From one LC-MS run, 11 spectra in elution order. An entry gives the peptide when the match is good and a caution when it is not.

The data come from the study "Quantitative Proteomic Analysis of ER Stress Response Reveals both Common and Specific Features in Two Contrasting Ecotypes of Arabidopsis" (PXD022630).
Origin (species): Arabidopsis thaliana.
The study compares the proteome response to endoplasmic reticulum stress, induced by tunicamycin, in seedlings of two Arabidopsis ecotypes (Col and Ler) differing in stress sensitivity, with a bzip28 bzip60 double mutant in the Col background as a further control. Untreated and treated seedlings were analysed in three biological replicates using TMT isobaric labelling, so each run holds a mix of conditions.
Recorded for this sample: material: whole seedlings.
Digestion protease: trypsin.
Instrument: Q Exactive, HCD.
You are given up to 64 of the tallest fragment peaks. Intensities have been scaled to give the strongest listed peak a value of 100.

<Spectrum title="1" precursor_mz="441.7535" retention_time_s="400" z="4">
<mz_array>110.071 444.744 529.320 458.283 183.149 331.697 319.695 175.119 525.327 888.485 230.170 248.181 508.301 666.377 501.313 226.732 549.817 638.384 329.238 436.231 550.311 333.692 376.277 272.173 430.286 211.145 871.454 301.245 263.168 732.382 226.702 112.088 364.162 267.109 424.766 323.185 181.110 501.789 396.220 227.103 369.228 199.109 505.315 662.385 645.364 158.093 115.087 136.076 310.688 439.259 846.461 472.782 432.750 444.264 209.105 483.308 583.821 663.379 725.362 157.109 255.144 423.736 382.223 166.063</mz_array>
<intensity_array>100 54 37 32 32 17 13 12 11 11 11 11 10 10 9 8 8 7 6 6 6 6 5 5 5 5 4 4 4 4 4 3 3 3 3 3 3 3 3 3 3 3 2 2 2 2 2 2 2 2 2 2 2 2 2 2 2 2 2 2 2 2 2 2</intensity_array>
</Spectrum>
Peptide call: (+229.16)-VEAHPIPEHPRPR
Probability correct: 90%
Molecular formula: C76[13C]4H127N24[15N]O20 | Intensity explained: 82% | From protein: Geranylgeranyl diphosphate reductase, chloroplastic (CHLP, Q9CA67) | Organism: Arabidopsis thaliana | Observed mass: 1762.985 Da | Residues whose order the peaks leave open: P10-R11
Fragment assignments: y1 175.119, y2 272.173, y4 525.327, y4^2+ 263.168, y5 662.385, y5^2+ 331.697, y6^2+ 396.220, y7 888.485, y7^2+ 444.744, y9^2+ 549.817, b1 329.238, b2 458.283, b3 529.320, b4 666.377, b4^2+ 333.692, b5^2+ 382.223, y1-18 157.109, y1-17 158.093, y2-17 255.144, y4-17 508.301, y5-17 645.364, y5-17^2+ 323.185, y7-17 871.454, a1 301.245, a2 430.286, a4 638.384, AH-28 internal 181.110, PI-28 internal 183.149, PE-28 internal 199.109, AH internal 209.105, PI internal 211.145, PE internal 227.103, EH internal 267.109, PEH internal 364.162, Imm-H 110.071, Imm-R-17 112.088, cleaved tag 230.170, y9^2+ isotope 550.311, y5 isotope 663.379

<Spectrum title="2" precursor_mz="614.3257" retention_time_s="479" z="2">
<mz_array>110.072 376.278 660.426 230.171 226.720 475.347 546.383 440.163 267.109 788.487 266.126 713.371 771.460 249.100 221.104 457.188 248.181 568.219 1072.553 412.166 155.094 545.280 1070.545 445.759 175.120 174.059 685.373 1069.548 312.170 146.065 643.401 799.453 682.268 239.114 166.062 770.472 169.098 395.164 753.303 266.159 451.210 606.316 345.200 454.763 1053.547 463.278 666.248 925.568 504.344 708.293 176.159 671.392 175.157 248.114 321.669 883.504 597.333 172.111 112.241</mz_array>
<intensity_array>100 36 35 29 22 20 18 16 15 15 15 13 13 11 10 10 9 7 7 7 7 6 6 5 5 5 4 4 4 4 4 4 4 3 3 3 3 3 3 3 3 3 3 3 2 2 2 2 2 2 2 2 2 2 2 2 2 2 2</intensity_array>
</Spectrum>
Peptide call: (+42.01)-MEHQNAVK(+229.16)
Probability correct: 99%
Molecular formula: C49[13C]4H87N14[15N]O16S | Intensity explained: 69% | Observed mass: 1226.637 Da | Residues whose order the peaks leave open: none
Fragment assignments: y1 376.278, y2 475.347, y3 546.383, y4 660.426, y5 788.487, y6^2+ 463.278, b1 174.059, b3 440.163, b4 568.219, b5 682.268, b6 753.303, y4-17 643.401, y5-17 771.460, y6-17^2+ 454.763, a1 146.065, a3 412.166, EH-28 internal 239.114, EH-18 internal 249.100, HQ internal 266.126, EH internal 267.109, EHQ internal 395.164, HQNA internal 451.210, Imm-H 110.072, cleaved tag 230.171

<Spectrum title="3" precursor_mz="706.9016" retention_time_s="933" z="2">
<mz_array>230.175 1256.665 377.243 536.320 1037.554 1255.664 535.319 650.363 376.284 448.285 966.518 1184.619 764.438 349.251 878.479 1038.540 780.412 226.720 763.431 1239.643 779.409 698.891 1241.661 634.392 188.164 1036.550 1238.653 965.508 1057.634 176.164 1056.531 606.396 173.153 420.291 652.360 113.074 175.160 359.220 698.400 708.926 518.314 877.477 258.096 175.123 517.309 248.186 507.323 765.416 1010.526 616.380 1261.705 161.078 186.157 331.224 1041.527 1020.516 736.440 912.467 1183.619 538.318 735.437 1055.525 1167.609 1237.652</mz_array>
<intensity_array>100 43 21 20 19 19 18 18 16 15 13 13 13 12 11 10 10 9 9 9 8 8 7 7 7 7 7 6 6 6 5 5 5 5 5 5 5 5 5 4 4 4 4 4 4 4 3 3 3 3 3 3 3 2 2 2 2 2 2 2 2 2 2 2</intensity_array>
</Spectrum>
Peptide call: (+229.16)-FASVENC(+57.02)K(+229.16)
Probability correct: 99%
Molecular formula: C56[13C]8H103N13[15N]2O18S | Intensity explained: 51% | Observed mass: 1411.789 Da | Residues whose order the peaks leave open: none
Fragment assignments: y1 376.284, y2 536.320, y3 650.363, y4 779.409, y5 878.479, y6 965.508, y7 1036.550, b1 377.243, b2 448.285, b3 535.319, b4 634.392, b5 763.431, b6 877.477, y2-18 518.314, b3-18 517.309, b4-18 616.380, a1 349.251, a2 420.291, a3 507.323, a4 606.396, a5 735.437, cleaved tag 230.175

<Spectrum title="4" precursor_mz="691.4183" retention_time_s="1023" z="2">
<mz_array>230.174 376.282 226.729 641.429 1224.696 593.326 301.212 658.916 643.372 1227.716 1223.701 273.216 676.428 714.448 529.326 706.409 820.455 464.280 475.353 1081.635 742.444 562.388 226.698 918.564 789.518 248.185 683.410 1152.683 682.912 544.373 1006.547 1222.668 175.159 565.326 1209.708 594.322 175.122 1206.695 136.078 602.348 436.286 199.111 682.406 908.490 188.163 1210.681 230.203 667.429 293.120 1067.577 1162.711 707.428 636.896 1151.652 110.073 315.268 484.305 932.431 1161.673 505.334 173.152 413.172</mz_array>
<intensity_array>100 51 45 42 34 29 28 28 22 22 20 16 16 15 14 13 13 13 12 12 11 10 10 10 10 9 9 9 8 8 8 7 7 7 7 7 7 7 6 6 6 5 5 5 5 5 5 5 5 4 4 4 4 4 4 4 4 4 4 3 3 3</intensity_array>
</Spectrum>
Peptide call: (+229.16)-AYELNSVK(+229.16)
Probability correct: 50%
Alternatives: (+229.16)-AYEINSVK(+229.16) (prob. 50%)
Observed mass: 1380.822 Da
Fragment assignments, assuming the first: y1 376.282, y2 475.353, y3 562.388, y4 676.428, y5 789.518, y6 918.564, y7 1081.635, b1 301.212, b2 464.280, b3 593.326, b4 706.409, b5 820.455, b7 1006.547, y3-18 544.373, a1 273.216, a2 436.286, a3 565.326, precursor-18^2+ 682.406, precursor-17^2+ 682.912, Imm-Y 136.078, cleaved tag 230.174, b3 isotope 594.322, precursor-17^2+ isotope 683.410

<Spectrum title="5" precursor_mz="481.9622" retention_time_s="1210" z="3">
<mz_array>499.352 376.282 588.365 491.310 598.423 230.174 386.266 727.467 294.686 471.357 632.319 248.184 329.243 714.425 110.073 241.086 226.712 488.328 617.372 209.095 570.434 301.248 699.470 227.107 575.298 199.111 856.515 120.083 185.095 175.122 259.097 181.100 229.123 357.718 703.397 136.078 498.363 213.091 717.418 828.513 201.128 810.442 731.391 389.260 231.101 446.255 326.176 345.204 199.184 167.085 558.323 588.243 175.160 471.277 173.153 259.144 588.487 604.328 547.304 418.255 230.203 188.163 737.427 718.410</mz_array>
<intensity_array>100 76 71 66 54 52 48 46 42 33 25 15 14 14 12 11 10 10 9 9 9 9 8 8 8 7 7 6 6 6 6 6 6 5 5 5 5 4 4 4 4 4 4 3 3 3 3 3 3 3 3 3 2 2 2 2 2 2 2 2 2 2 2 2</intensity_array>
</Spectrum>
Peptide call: (+229.16)-VGIVEEPDK(+229.16)
Probability correct: 99%
Molecular formula: C59[13C]8H112N12[15N]2O20 | Intensity explained: 78% | Observed mass: 1442.865 Da | Residues whose order the peaks leave open: none
Fragment assignments: y1 376.282, y2 491.310, y3 588.365, y3^2+ 294.686, y8^2+ 558.323, b1 329.243, b2 386.266, b3 499.352, b4 598.423, b5 727.467, b6 856.515, a1 301.248, a3 471.357, a4 570.434, a5 699.470, a6 828.513, PD-28 internal 185.095, EP-28 internal 199.111, VE-28 internal 201.128, EP-18 internal 209.095, PD internal 213.091, EP internal 227.107, VE internal 229.123, EE-28 internal 231.101, EE-18 internal 241.086, EE internal 259.097, cleaved tag 230.174

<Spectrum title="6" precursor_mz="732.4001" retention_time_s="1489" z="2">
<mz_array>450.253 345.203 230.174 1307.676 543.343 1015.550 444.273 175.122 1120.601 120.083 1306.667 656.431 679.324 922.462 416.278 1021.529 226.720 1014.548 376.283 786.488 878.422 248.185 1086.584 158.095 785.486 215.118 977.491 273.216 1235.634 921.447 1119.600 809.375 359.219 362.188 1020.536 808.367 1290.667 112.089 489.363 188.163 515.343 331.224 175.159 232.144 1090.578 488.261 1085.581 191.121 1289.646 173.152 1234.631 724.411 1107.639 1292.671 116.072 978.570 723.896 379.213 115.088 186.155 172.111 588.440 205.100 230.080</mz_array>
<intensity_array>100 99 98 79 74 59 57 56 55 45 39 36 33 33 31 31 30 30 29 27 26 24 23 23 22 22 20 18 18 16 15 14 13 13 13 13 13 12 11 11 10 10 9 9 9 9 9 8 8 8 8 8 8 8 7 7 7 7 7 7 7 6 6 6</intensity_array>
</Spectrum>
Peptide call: (+229.16)-DVVLEGGDAFGR
Probability correct: 99%
Molecular formula: C61[13C]4H103N16[15N]O21 | Intensity explained: 55% | Observed mass: 1462.786 Da | Residues whose order the peaks leave open: G6-D8
Fragment assignments: y1 175.122, y2 232.144, y3 379.213, y4 450.253, y7 679.324, y8 808.367, y9 921.447, y10 1020.536, y11 1119.600, b1 345.203, b2 444.273, b3 543.343, b4 656.431, b5 785.486, b8 1014.548, b9 1085.581, y1-17 158.095, y2-17 215.118, y3-17 362.188, a2 416.278, a3 515.343, precursor-17^2+ 723.896, FG internal 205.100, GGD internal 230.080, Imm-R-17 112.089, Imm-F 120.083, cleaved tag 230.174

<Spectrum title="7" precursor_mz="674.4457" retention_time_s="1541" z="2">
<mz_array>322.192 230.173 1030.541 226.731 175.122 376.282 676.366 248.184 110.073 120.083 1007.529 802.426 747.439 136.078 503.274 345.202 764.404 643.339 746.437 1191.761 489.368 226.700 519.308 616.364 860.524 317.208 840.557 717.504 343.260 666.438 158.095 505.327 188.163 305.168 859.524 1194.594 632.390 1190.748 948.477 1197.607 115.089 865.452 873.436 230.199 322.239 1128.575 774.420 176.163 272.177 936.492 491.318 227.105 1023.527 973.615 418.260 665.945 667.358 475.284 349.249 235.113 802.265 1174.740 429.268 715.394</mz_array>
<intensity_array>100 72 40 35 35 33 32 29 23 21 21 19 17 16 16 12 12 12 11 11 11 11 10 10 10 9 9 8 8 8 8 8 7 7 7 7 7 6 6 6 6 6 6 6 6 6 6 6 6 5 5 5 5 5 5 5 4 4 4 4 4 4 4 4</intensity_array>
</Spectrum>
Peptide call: (+229.16)-STTLNIIK(+229.16)
Probability correct: 90%
Molecular formula: C55[13C]8H112N12[15N]2O17 | Intensity explained: 19% | Observed mass: 1346.877 Da | Residues whose order the peaks leave open: none
Fragment assignments: y1 376.282, y2 489.368, b1 317.208, b2 418.260, b3 519.308, b4 632.390, b5 746.437, b6 859.524, cleaved tag 230.173

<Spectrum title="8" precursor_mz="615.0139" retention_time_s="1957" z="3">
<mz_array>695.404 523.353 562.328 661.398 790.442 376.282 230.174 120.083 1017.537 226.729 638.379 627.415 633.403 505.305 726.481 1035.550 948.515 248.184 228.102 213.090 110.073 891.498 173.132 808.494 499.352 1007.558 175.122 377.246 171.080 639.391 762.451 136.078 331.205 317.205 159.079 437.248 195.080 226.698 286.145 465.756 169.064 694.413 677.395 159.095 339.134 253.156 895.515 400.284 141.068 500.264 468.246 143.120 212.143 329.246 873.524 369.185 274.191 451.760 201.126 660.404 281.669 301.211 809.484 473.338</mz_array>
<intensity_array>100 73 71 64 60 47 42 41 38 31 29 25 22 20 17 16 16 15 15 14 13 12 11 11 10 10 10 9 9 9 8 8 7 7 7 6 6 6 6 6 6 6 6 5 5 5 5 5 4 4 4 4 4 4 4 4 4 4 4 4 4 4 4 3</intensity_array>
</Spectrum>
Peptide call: (+229.16)-FQGVETGSLGDFK(+229.16)
Probability correct: 99%
Molecular formula: C78[13C]8H133N17[15N]2O25 | Intensity explained: 71% | From protein: Mitochondrial glycoprotein family protein (At2g41600, A0A1P8AZU6) | Organism: Arabidopsis thaliana | Observed mass: 1842.020 Da | Residues whose order the peaks leave open: none
Fragment assignments: y1 376.282, y2 523.353, y3 638.379, y4 695.404, y5 808.494, b1 377.246, b2 505.305, b3 562.328, b4 661.398, b5 790.442, b6 891.498, b7 948.515, b8 1035.550, y4-18 677.395, b8-18 1017.537, a4 633.403, a5 762.451, a8 1007.558, TG-18 internal 141.068, TG internal 159.079, SL-28 internal 173.132, SL internal 201.126, GVE internal 286.145, Imm-F 120.083, cleaved tag 230.174, y3 isotope 639.391, y5 isotope 809.484

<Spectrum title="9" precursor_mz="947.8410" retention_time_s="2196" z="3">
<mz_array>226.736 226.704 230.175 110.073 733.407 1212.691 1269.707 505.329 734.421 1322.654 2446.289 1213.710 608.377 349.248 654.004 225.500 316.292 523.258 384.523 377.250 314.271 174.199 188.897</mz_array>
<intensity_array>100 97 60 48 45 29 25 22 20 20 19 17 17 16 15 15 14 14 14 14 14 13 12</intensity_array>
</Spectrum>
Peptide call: (+229.16)-FPMGAPYTGGNIHGPPLGDLDEK(+229.16)
Probability correct: 90%
Molecular formula: C123[13C]8H199N29[15N]2O37S | Intensity explained: 48% | Observed mass: 2840.501 Da | Residues whose order the peaks leave open: P2-A5, P6-N11, I12-H13, P15-D21, E22-K23
Fragment assignments: y2 505.329, y9 1212.691, y10 1269.707, b1 377.250, b5 733.407, b11 1322.654, a1 349.248, Imm-H 110.073, cleaved tag 230.175, b5 isotope 734.421, y9 isotope 1213.710

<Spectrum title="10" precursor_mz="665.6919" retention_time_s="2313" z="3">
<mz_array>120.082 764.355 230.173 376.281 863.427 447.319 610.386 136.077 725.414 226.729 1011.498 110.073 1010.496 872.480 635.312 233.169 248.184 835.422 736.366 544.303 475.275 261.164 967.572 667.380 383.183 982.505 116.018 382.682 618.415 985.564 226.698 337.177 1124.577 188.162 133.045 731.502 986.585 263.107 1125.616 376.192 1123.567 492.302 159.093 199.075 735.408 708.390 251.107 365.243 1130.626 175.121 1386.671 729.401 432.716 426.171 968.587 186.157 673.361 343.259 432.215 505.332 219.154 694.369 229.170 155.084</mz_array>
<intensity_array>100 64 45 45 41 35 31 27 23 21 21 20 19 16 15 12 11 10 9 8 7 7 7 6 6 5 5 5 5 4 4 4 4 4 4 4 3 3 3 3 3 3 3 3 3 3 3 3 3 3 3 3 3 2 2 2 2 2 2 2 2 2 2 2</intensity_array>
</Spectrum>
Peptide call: (+229.16)-TSGC(+57.02)EVFLFDYAK(+229.16)
Probability correct: 99%
Molecular formula: C86[13C]8H141N17[15N]2O26S | Intensity explained: 76% | Observed mass: 1994.054 Da | Residues whose order the peaks leave open: T1-G3
Fragment assignments: y1 376.281, y2 447.319, y3 610.386, y4 725.414, y5 872.480, y6 985.564, b3 475.275, b4 635.312, b5 764.355, b6 863.427, b7 1010.496, y4-17 708.390, a5 736.366, a6 835.422, a7 982.505, FL-28 internal 233.169, FL internal 261.164, FD internal 263.107, EVF internal 376.192, FDY internal 426.171, Imm-F 120.082, Imm-C(cam) 133.045, Imm-Y 136.077, cleaved tag 230.173, b7 isotope 1011.498

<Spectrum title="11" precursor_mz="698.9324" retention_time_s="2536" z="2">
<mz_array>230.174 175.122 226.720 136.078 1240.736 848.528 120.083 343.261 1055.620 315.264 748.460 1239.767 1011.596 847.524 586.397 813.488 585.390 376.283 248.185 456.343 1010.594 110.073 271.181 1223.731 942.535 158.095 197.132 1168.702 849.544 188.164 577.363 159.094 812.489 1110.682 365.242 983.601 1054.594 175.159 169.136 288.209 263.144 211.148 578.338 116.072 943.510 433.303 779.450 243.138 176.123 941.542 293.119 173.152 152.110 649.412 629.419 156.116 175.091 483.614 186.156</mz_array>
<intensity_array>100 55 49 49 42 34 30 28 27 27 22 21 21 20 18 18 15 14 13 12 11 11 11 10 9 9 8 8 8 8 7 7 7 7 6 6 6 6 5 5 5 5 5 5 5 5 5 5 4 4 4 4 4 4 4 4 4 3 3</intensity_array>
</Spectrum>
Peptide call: (+229.16)-IIEYVYVLR
Probability correct: 99%
Molecular formula: C65[13C]4H110N13[15N]O16 | Intensity explained: 46% | Observed mass: 1395.850 Da | Residues whose order the peaks leave open: none
Fragment assignments: y1 175.122, y2 288.209, y5 649.412, y6 812.489, y7 941.542, y8 1054.594, b1 343.261, b2 456.343, b3 585.390, b4 748.460, b5 847.524, b6 1010.594, y1-17 158.095, y2-17 271.181, a1 315.264, Imm-Y 136.078, cleaved tag 230.174, y1 isotope 176.123